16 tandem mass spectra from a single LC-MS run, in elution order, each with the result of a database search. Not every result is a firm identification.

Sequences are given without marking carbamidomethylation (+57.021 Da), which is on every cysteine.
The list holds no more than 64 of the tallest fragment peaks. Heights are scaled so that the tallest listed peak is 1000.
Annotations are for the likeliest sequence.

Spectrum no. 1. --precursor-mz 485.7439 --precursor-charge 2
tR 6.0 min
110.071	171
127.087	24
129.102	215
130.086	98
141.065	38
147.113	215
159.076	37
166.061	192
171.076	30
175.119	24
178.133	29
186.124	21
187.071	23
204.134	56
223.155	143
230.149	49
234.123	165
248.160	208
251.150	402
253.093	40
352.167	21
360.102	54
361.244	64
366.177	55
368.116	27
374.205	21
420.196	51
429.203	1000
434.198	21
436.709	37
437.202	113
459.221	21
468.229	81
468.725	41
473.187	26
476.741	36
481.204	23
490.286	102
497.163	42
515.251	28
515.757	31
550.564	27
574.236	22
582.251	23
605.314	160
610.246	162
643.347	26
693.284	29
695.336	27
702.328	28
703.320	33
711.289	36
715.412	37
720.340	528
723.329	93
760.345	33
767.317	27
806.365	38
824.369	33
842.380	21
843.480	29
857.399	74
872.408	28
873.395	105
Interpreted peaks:
| m/z | ion |
|---|---|
| 147.11 | y(1) |
| 248.16 | y(2) |
| 361.24 | y(3) |
| 490.29 | y(4) |
| 605.31 | y(5) |
| 720.34 | y(6) |
| 857.40 | y(7) |
| 429.20 | y(7) 2+ |
| 251.15 | b(2) |
| 366.18 | b(3) |
| 481.20 | b(4) |
| 610.25 | b(5) |
| 723.33 | b(6) |
| 129.10 | y(1)-H2O |
| 130.09 | y(1)-NH3 |
| 230.15 | y(2)-H2O |
| 702.33 | y(6)-H2O |
| 703.32 | y(6)-NH3 |
| 420.20 | y(7)-H2O 2+ |
| 806.37 | b(7)-H2O |
| 223.16 | a(2) |
| 582.25 | a(5) |
| 695.34 | a(6) |
| 476.74 | precursor-H2O 2+ |
| 253.09 | HD internal |
| 360.10 | DN(+0.98)E internal |
| 473.19 | DN(+0.98)EI internal |
| 497.16 | HDN(+0.98)E internal |
| 110.07 | imm(H) |
Best match: LHDN(+0.98)EITK
Conf.: 99%
Calculated monoisotopic mass: 969.4767 Da; Error: -3.6 ppm; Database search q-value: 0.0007; Species: Rattus norvegicus; Order taken from the database: none

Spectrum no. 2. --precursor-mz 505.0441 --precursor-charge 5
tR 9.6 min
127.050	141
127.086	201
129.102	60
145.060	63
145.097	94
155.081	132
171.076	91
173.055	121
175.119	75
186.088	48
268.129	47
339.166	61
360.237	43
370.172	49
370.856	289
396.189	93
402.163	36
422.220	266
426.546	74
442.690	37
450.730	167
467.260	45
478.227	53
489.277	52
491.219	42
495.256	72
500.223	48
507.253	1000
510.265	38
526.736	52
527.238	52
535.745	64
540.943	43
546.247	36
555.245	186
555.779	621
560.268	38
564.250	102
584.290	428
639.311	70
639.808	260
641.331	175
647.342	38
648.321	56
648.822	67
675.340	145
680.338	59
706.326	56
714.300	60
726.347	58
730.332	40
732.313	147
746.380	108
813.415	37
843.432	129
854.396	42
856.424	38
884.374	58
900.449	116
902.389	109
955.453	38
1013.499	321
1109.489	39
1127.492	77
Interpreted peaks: none made
Best match: no reliable match

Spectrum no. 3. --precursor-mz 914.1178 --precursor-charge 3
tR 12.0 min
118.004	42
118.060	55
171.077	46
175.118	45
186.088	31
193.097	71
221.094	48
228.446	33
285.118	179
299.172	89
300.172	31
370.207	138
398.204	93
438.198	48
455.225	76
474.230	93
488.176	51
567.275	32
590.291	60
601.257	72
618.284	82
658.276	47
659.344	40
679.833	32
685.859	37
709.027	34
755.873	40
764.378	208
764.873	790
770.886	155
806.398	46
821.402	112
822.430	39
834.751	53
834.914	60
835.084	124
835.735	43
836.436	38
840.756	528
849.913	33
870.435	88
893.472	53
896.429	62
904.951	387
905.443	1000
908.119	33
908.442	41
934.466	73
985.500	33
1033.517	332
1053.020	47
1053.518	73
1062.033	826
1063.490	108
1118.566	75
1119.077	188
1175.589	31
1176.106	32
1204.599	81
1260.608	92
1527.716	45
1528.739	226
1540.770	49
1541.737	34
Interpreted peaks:
| m/z | ion |
|---|---|
| 175.12 | y(1) |
| 370.21 | y(7) 2+ |
| 836.44 | y(8) |
| 893.47 | y(9) |
| 685.86 | y(14) 2+ |
| 1540.77 | y(16) |
| 770.89 | y(16) 2+ |
| 806.40 | y(17) 2+ |
| 834.91 | y(18) 2+ |
| 870.44 | y(19) 2+ |
| 934.47 | y(21) 2+ |
| 1033.52 | y(23) 2+ |
| 1062.03 | y(24) 2+ |
| 1118.57 | y(25) 2+ |
| 1175.59 | y(26) 2+ |
| 1260.61 | y(28) 2+ |
| 840.76 | y(28) 3+ |
| 221.09 | b(2) |
| 618.28 | b(6) |
| 1053.02 | y(24)-H2O 2+ |
| 1053.52 | y(24)-NH3 2+ |
| 488.18 | b(5)-NH3 |
| 601.26 | b(6)-NH3 |
| 658.28 | b(7)-NH3 |
| 193.10 | a(2) |
| 590.29 | a(6) |
| 908.12 | precursor-H2O 3+ |
| 908.44 | precursor-NH3 3+ |
| 285.12 | P(+15.99)GN internal |
| 398.20 | P(+15.99)GNI internal |
| 455.23 | P(+15.99)GNIG internal |
| 1119.08 | y(25) 2+ iso1 |
Best match: GYP(+15.99)GNIGPTGAAGAP(+15.99)GPHGSVGPAGKHGNR
Conf.: 70%

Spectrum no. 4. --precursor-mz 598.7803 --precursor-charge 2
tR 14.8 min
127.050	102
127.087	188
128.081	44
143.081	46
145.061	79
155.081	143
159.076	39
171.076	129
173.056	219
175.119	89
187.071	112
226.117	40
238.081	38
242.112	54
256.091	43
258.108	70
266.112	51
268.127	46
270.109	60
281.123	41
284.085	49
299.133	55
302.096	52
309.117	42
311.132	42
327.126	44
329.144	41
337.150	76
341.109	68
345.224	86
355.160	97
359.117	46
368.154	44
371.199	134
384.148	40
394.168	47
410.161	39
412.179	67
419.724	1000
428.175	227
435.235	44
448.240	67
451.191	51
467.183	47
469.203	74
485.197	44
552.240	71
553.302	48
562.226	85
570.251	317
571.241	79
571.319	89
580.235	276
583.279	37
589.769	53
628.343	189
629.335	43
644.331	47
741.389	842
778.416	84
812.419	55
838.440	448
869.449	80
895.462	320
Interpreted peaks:
| m/z | ion |
|---|---|
| 175.12 | y(1) |
| 345.22 | y(3) |
| 571.32 | y(5) |
| 628.34 | y(6) |
| 741.39 | y(7) |
| 371.20 | y(7) 2+ |
| 838.44 | y(8) |
| 419.72 | y(8) 2+ |
| 895.46 | y(9) |
| 448.24 | y(9) 2+ |
| 173.06 | b(2) |
| 302.10 | b(3) |
| 359.12 | b(4) |
| 284.09 | b(3)-H2O |
| 341.11 | b(4)-H2O |
| 145.06 | a(2) |
| 589.77 | precursor-H2O 2+ |
| 127.09 | GP-CO internal |
| 143.08 | P(+15.99)G-CO internal |
| 155.08 | GP internal |
| 159.08 | EG-CO internal |
| 171.08 | P(+15.99)G internal |
| 187.07 | EG internal |
| 268.13 | GPP(+15.99) internal |
Best match: GDEGPP(+15.99)GPEGLR
Conf.: 75%

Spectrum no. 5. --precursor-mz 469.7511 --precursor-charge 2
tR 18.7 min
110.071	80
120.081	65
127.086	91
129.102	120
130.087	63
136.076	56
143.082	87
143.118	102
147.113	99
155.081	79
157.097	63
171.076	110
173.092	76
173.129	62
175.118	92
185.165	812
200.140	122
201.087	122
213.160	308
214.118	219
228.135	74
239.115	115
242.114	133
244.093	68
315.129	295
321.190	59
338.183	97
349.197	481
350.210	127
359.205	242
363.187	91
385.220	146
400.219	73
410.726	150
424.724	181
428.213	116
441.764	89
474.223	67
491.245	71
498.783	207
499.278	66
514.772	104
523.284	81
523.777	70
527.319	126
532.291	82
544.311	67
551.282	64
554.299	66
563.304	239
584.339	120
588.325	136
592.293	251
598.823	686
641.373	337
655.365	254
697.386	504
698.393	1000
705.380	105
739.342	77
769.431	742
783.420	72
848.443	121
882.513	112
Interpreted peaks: none made
Best match: unidentified

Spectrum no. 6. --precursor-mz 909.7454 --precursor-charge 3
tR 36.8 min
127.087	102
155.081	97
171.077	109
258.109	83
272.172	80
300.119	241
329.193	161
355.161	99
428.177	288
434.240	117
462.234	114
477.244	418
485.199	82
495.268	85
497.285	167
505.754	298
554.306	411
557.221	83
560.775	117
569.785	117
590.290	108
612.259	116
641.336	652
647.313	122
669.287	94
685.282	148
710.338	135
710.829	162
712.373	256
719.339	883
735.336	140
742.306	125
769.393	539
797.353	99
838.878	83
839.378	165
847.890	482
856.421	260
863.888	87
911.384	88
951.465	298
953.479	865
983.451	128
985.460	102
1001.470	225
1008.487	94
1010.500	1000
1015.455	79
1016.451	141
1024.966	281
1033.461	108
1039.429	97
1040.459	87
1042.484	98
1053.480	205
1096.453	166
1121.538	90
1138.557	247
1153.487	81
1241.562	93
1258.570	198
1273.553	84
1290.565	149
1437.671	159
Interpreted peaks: none made
Best match: none found

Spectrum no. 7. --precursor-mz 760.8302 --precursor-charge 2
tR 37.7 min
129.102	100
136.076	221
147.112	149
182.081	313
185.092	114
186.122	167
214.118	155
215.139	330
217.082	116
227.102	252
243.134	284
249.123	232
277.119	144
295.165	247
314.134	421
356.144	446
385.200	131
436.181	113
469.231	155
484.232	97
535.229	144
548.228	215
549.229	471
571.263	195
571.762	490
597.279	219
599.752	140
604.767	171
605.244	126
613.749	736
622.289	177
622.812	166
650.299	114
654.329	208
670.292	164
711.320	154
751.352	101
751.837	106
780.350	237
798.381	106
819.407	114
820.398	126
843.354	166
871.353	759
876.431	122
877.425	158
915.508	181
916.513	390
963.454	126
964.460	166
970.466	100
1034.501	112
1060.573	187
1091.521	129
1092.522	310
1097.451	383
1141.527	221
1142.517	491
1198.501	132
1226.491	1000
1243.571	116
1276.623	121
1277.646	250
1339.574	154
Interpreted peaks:
| m/z | ion |
|---|---|
| 182.08 | y(1) |
| 295.17 | y(2) |
| 650.30 | y(5) |
| 385.20 | b(3) |
| 597.28 | b(5) |
| 711.32 | b(6) |
| 871.35 | b(7) |
| 436.18 | b(7) 2+ |
| 1097.45 | b(9) |
| 549.23 | b(9) 2+ |
| 1226.49 | b(10) |
| 613.75 | b(10) 2+ |
| 1339.57 | b(11) |
| 670.29 | b(11) 2+ |
| 843.35 | a(7) |
| 1198.50 | a(10) |
| 356.14 | PEE internal |
| 469.23 | PEEL internal |
| 136.08 | imm(Y) |
Best match: MPRPDNCPEELY
Conf.: 99%
Calculated monoisotopic mass: 1519.6436 Da; Error: +1.5 ppm; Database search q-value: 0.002; Species: Rattus norvegicus; Order taken from the database: M1-R3, P4-D5, P8-E9

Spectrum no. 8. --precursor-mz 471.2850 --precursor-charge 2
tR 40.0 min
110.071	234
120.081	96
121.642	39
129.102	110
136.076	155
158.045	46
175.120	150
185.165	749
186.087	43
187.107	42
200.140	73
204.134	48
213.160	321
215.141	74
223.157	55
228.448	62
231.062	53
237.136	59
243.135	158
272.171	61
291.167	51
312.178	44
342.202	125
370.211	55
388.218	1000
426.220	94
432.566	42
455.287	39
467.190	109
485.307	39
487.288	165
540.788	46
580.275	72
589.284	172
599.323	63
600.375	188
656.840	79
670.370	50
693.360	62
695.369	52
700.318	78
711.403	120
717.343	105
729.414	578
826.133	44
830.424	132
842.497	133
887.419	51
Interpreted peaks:
| m/z | ion |
|---|---|
| 204.13 | y(2) |
| 291.17 | y(3) |
| 388.22 | y(4) |
| 487.29 | y(5) |
| 600.38 | y(6) |
| 729.41 | y(7) |
| 842.50 | y(8) |
| 213.16 | b(2) |
| 342.20 | b(3) |
| 455.29 | b(4) |
| 129.10 | y(1)-H2O |
| 187.11 | y(2)-NH3 |
| 370.21 | y(4)-H2O |
| 711.40 | y(7)-H2O |
| 185.17 | a(2) |
| 215.14 | LE-CO internal |
| 243.14 | LE internal |
Best match: VLELVPSGK
Conf.: 99%
Calculated monoisotopic mass: 940.5593 Da; Error: -4.1 ppm; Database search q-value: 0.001; Species: Rattus norvegicus; Order taken from the database: G8-K9

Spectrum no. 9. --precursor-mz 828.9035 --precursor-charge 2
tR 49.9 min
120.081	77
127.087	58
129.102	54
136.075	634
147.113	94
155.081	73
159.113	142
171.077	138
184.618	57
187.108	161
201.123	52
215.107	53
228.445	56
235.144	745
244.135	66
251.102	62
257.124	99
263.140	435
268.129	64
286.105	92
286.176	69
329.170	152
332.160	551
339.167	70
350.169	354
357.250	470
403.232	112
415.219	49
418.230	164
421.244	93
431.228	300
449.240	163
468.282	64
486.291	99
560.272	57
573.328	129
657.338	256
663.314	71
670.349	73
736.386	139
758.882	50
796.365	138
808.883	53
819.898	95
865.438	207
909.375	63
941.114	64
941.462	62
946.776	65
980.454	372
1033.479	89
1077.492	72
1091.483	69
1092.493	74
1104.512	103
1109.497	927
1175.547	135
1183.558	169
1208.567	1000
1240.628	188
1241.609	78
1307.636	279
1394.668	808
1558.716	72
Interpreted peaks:
| m/z | ion |
|---|---|
| 147.11 | y(1) |
| 357.25 | y(3) |
| 486.29 | y(4) |
| 573.33 | y(5) |
| 736.39 | y(6) |
| 865.44 | y(7) |
| 980.45 | y(8) |
| 1109.50 | y(9) |
| 1208.57 | y(10) |
| 1307.64 | y(11) |
| 1394.67 | y(12) |
| 263.14 | b(2) |
| 350.17 | b(3) |
| 449.24 | b(4) |
| 129.10 | y(1)-H2O |
| 468.28 | y(4)-H2O |
| 1091.48 | y(9)-H2O |
| 332.16 | b(3)-H2O |
| 431.23 | b(4)-H2O |
| 235.14 | a(2) |
| 421.24 | a(4) |
| 819.90 | precursor-H2O 2+ |
| 159.11 | SV-CO internal |
| 187.11 | SV internal |
| 251.10 | YS internal |
| 286.18 | SVV internal |
| 415.22 | SVVE internal |
| 136.08 | imm(Y) |
| 1092.49 | y(9)-H2O iso1 |
Best match: VYSVVEDEYSEPLK
Conf.: 99%
Calculated monoisotopic mass: 1655.7930 Da; Error: -0.4 ppm; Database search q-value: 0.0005; Species: Rattus norvegicus; Order taken from the database: V1-Y2, P12-L13

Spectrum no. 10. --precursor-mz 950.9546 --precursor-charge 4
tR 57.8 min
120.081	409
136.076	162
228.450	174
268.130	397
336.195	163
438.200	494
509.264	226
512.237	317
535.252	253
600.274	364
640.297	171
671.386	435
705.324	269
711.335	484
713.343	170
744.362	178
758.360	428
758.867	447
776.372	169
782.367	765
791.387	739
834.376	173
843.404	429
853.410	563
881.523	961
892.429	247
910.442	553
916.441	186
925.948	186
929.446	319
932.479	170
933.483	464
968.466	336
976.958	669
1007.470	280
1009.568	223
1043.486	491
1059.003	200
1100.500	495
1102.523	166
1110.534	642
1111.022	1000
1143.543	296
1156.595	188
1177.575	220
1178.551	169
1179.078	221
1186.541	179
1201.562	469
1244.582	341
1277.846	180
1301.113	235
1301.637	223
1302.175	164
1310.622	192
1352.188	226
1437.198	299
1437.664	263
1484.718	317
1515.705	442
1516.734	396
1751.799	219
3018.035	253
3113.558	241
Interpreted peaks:
| m/z | ion |
|---|---|
| 512.24 | y(4) |
| 640.30 | y(5) |
| 711.34 | y(6) |
| 782.37 | y(7) |
| 929.45 | y(8) |
| 1043.49 | y(9) |
| 1100.50 | y(10) |
| 1201.56 | y(11) |
| 1484.72 | y(14) |
| 791.39 | y(15) 2+ |
| 1751.80 | y(17) |
| 1143.54 | y(23) 2+ |
| 1179.08 | y(24) 2+ |
| 600.27 | b(6) |
| 853.41 | b(9) |
| 910.44 | b(10) |
| 1177.58 | b(13) |
| 1515.71 | b(17) |
| 758.36 | b(17) 2+ |
| 843.40 | b(19) 2+ |
| 976.96 | b(22) 2+ |
| 1110.53 | b(25) 2+ |
| 916.44 | y(18)-NH3 2+ |
| 1437.20 | y(30)-H2O 2+ |
| 1437.66 | y(30)-NH3 2+ |
| 892.43 | b(10)-H2O |
| 1102.52 | b(12)-H2O |
| 834.38 | b(19)-H2O 2+ |
| 968.47 | b(22)-NH3 2+ |
| 268.13 | GPP(+15.99) internal |
| 438.20 | P(+15.99)GP(+15.99)PG internal |
| 535.25 | PP(+15.99)GP(+15.99)PG internal |
| 120.08 | imm(F) |
| 136.08 | imm(Y) |
| 758.87 | b(17) 2+ iso1 |
Best match: GRDGVDGPVGPP(+15.99)GP(+15.99)PGAP(+15.99)GP(+15.99)PGPP(+15.99)GPP(+15.99)GLTGNFAAQYSDK
Conf.: 10%
Alternative assignments: GRDGVDGPVGP(+15.99)PGPP(+15.99)GAP(+15.99)GP(+15.99)PGPP(+15.99)GPP(+15.99)GLTGNFAAQYSDK (10%); GRDGVDGPVGP(+15.99)PGP(+15.99)PGAP(+15.99)GPP(+15.99)GPP(+15.99)GPP(+15.99)GLTGNFAAQYSDK (10%)

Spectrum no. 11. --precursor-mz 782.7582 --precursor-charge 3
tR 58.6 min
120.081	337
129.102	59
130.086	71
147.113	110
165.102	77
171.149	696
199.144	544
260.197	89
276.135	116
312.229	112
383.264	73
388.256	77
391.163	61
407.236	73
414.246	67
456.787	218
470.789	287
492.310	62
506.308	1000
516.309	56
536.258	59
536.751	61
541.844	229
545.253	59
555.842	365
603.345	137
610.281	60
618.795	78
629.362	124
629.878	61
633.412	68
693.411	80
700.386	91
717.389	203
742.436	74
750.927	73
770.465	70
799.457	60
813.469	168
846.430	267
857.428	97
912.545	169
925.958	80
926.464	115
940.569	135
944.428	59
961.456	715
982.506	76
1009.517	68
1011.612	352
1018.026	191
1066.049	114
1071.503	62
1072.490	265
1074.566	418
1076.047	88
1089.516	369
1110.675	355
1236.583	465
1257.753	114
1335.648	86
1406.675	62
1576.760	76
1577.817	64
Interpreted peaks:
| m/z | ion |
|---|---|
| 147.11 | y(1) |
| 260.20 | y(2) |
| 388.26 | y(3) |
| 516.31 | y(4) |
| 603.35 | y(5) |
| 717.39 | y(6) |
| 846.43 | y(7) |
| 961.46 | y(8) |
| 1089.52 | y(9) |
| 545.25 | y(9) 2+ |
| 1236.58 | y(10) |
| 618.80 | y(10) 2+ |
| 1335.65 | y(11) |
| 1406.68 | y(12) |
| 857.43 | y(15) 2+ |
| 925.96 | y(16) 2+ |
| 982.51 | y(17) 2+ |
| 1018.03 | y(18) 2+ |
| 1074.57 | y(19) 2+ |
| 199.14 | b(2) |
| 312.23 | b(3) |
| 383.26 | b(4) |
| 633.41 | b(6) |
| 770.47 | b(7) |
| 414.25 | b(8) 2+ |
| 940.57 | b(9) |
| 470.79 | b(9) 2+ |
| 1011.61 | b(10) |
| 506.31 | b(10) 2+ |
| 1110.68 | b(11) |
| 555.84 | b(11) 2+ |
| 1257.75 | b(12) |
| 693.41 | b(13) 2+ |
| 750.93 | b(14) 2+ |
| 129.10 | y(1)-H2O |
| 130.09 | y(1)-NH3 |
| 944.43 | y(8)-NH3 |
| 1071.50 | y(9)-H2O |
| 1072.49 | y(9)-NH3 |
| 536.26 | y(9)-H2O 2+ |
| 536.75 | y(9)-NH3 2+ |
| 610.28 | y(10)-NH3 2+ |
| 1009.52 | y(18)-NH3 2+ |
| 1066.05 | y(19)-NH3 2+ |
| 171.15 | a(2) |
| 276.14 | FQ internal |
| 391.16 | FQD internal |
| 120.08 | imm(F) |
| 926.46 | y(16) 2+ iso1 |
Best match: VVIALHHGLAVFQDENSQQLK
Conf.: 99%
Calculated monoisotopic mass: 2345.2492 Da; Error: +1.5 ppm; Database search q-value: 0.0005; Order taken from the database: none

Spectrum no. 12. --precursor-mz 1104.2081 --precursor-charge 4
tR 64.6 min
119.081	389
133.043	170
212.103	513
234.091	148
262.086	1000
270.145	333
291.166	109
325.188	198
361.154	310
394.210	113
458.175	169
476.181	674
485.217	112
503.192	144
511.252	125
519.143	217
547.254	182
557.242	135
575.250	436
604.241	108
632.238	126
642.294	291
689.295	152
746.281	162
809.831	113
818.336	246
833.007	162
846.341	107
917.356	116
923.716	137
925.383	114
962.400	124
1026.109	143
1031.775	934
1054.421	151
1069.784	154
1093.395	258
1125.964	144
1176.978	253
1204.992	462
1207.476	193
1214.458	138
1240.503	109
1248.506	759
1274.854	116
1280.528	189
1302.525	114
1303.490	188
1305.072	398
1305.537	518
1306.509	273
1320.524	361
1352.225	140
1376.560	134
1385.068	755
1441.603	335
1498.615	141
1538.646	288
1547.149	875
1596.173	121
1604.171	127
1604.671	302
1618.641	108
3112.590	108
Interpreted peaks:
| m/z | ion |
|---|---|
| 291.17 | y(3) |
| 511.25 | y(5) |
| 642.29 | y(6) |
| 917.36 | y(8) |
| 1054.42 | y(9) |
| 1214.46 | y(10) |
| 1618.64 | y(14) |
| 809.83 | y(14) 2+ |
| 1125.96 | y(19) 2+ |
| 1204.99 | y(21) 2+ |
| 1248.51 | y(22) 2+ |
| 1385.07 | y(24) 2+ |
| 923.72 | y(24) 3+ |
| 1441.60 | y(25) 2+ |
| 1498.62 | y(26) 2+ |
| 1547.15 | y(27) 2+ |
| 1031.78 | y(27) 3+ |
| 1604.17 | y(28) 2+ |
| 1069.78 | y(28) 3+ |
| 262.09 | b(2) |
| 361.15 | b(3) |
| 476.18 | b(4) |
| 575.25 | b(5) |
| 689.30 | b(6) |
| 818.34 | b(7) |
| 1093.40 | b(9) |
| 1320.52 | b(11) |
| 1376.56 | y(24)-NH3 2+ |
| 1538.65 | y(27)-NH3 2+ |
| 458.18 | b(4)-H2O |
| 557.24 | b(5)-H2O |
| 1302.53 | b(11)-H2O |
| 1303.49 | b(11)-NH3 |
| 234.09 | a(2) |
| 547.25 | a(5) |
| 212.10 | NP internal |
| 325.19 | LNP internal |
| 485.22 | PNIC internal |
| 503.19 | VNEC internal |
| 133.04 | imm(C(cam)) |
| 1604.67 | y(28) 2+ iso1 |
Best match: TCVDVNECDLNPNICLSGTCENTKGSFICHCDMGYSGK picked at isotope +1
Conf.: 98%
Calculated monoisotopic mass: 4411.8041 Da; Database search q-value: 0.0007; Species: Rattus norvegicus; Order taken from the database: T1-C2, C8-D9, C15-L16, G18-T19, C20-K24, G25-I28, C31-D32, G34-Y35, S36-K38

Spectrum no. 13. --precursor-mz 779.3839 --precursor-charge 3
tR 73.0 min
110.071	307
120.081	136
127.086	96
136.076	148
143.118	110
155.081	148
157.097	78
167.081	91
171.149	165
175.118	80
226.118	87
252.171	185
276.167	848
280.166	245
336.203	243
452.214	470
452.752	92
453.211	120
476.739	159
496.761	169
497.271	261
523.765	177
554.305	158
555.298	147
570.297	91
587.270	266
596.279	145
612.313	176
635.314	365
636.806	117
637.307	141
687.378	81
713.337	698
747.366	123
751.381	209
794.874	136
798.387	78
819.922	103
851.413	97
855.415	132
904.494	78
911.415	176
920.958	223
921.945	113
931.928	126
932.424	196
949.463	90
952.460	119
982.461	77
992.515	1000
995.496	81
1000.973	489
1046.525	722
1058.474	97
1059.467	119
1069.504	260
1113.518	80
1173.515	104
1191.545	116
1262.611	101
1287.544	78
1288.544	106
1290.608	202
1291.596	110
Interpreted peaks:
| m/z | ion |
|---|---|
| 175.12 | y(1) |
| 276.17 | y(2) |
| 635.31 | y(5) |
| 949.46 | y(8) |
| 1046.53 | y(9) |
| 523.77 | y(9) 2+ |
| 920.96 | y(17) 2+ |
| 1000.97 | y(18) 2+ |
| 1069.50 | y(19) 2+ |
| 713.34 | y(19) 3+ |
| 336.20 | b(3) |
| 1191.55 | b(11) |
| 596.28 | b(11) 2+ |
| 1290.61 | b(12) |
| 794.87 | b(15) 2+ |
| 851.41 | b(16) 2+ |
| 587.27 | b(11)-H2O 2+ |
| 636.81 | b(12)-H2O 2+ |
| 171.15 | a(2) |
| 1262.61 | a(12) |
| 110.07 | imm(H) |
| 120.08 | imm(F) |
| 637.31 | b(12)-H2O 2+ iso1 |
Best match: VVHCSDLGLTSVPSNIPFDTR with a sodium ion in place of a proton (+21.982 Da); the site is not settled
Conf.: 90%
Species: Rattus norvegicus

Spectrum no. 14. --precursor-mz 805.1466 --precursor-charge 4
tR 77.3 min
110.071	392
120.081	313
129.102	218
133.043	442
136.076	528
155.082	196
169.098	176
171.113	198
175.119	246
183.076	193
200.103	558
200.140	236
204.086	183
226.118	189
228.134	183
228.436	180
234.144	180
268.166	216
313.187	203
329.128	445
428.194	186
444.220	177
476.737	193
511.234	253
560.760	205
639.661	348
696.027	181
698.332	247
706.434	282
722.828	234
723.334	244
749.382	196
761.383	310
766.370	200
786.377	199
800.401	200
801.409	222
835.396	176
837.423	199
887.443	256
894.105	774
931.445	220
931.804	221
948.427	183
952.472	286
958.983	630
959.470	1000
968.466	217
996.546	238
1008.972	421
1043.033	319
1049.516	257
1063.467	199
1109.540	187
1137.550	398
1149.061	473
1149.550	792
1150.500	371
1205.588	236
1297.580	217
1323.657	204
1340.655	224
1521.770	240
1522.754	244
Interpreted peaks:
| m/z | ion |
|---|---|
| 234.14 | y(2) |
| 698.33 | y(6) |
| 835.40 | y(7) |
| 1049.52 | y(20) 2+ |
| 329.13 | b(3) |
| 428.19 | b(4) |
| 511.23 | b(9) 2+ |
| 560.76 | b(10) 2+ |
| 129.10 | y(1)-H2O |
| 958.98 | y(19)-H2O 2+ |
| 959.47 | y(19)-NH3 2+ |
| 133.04 | a(1) |
| 228.13 | VGA internal |
| 268.17 | PAV internal |
| 110.07 | imm(H) |
| 136.08 | imm(Y) |
Best match: CPAVMPIDHVYGTLGIVGATTTQHYSDVSK
Conf.: 60%

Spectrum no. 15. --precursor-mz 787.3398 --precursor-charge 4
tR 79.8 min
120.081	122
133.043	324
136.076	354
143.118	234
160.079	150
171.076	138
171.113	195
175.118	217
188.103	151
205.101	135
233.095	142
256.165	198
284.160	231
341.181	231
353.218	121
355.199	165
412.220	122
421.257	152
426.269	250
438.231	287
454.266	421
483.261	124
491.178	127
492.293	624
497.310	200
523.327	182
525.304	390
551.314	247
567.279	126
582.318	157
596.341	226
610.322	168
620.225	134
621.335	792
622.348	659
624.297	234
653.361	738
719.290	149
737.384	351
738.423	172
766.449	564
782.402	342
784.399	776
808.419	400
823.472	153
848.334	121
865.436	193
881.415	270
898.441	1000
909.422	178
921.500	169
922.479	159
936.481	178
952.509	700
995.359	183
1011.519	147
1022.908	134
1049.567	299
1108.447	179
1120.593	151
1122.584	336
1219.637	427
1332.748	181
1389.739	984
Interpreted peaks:
| m/z | ion |
|---|---|
| 175.12 | y(1) |
| 421.26 | y(3) |
| 492.29 | y(4) |
| 621.34 | y(5) |
| 784.40 | y(6) |
| 898.44 | y(7) |
| 1011.52 | y(8) |
| 233.10 | b(2) |
| 491.18 | b(4) |
| 620.23 | b(5) |
| 719.29 | b(6) |
| 848.33 | b(7) |
| 995.36 | b(8) |
| 1108.45 | b(9) |
| 881.42 | y(7)-NH3 |
| 205.10 | a(2) |
| 120.08 | imm(F) |
| 133.04 | imm(C(cam)) |
| 136.08 | imm(Y) |
Best match: MTEEEVEM(+15.99)LVAGHEDSN(+0.98)GCINYEAFVR
Conf.: 80%

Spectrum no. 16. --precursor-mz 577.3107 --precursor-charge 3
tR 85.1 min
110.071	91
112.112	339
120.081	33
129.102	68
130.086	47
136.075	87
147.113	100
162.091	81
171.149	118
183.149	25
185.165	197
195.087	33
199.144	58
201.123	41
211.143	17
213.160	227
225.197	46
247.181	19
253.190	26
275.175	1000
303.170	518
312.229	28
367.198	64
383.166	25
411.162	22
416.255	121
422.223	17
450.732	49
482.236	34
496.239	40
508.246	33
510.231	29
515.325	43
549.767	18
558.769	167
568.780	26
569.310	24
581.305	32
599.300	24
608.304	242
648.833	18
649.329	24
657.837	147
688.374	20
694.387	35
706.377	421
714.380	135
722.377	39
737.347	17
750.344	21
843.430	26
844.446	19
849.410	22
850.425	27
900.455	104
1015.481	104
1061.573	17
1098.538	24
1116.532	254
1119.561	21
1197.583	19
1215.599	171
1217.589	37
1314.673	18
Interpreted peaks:
| m/z | ion |
|---|---|
| 147.11 | y(1) |
| 367.20 | y(3) |
| 496.24 | y(4) |
| 706.38 | y(6) |
| 843.43 | y(7) |
| 422.22 | y(7) 2+ |
| 900.46 | y(8) |
| 450.73 | y(8) 2+ |
| 1015.48 | y(9) |
| 508.25 | y(9) 2+ |
| 1116.53 | y(10) |
| 558.77 | y(10) 2+ |
| 1215.60 | y(11) |
| 608.30 | y(11) 2+ |
| 1314.67 | y(12) |
| 657.84 | y(12) 2+ |
| 714.38 | y(13) 2+ |
| 303.17 | b(2) |
| 416.26 | b(3) |
| 515.33 | b(4) |
| 129.10 | y(1)-H2O |
| 130.09 | y(1)-NH3 |
| 549.77 | y(10)-H2O 2+ |
| 1197.58 | y(11)-H2O |
| 599.30 | y(11)-H2O 2+ |
| 648.83 | y(12)-H2O 2+ |
| 649.33 | y(12)-NH3 2+ |
| 162.09 | a(1) |
| 275.18 | a(2) |
| 171.15 | VV-CO internal |
| 183.15 | PL-CO internal |
| 185.17 | IV-CO internal |
| 195.09 | GH internal |
| 199.14 | VV internal |
| 201.12 | VT internal |
| 211.14 | PL internal |
| 213.16 | IV internal |
| 312.23 | IVV internal |
| 411.16 | TDGH internal |
| 110.07 | imm(H) |
| 136.08 | imm(Y) |
Best match: (+26.02)-YLIVVTDGHPLEGYK
Conf.: 80%

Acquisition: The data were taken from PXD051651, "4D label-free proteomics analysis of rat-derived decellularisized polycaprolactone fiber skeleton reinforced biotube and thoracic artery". The specimen is from Rattus norvegicus. Decellularized scaffolds trypsin-digested; peptides separated on EASY-nLC 1000 nano-UHPLC, NSI ionization, analysed label-free (4D) on Orbitrap Exploris 480. Sample conditions: material: decellularized polycaprolactone fiber reinforced biotube. Proteolysis was carried out with trypsin. Precursors were fragmented using HCD.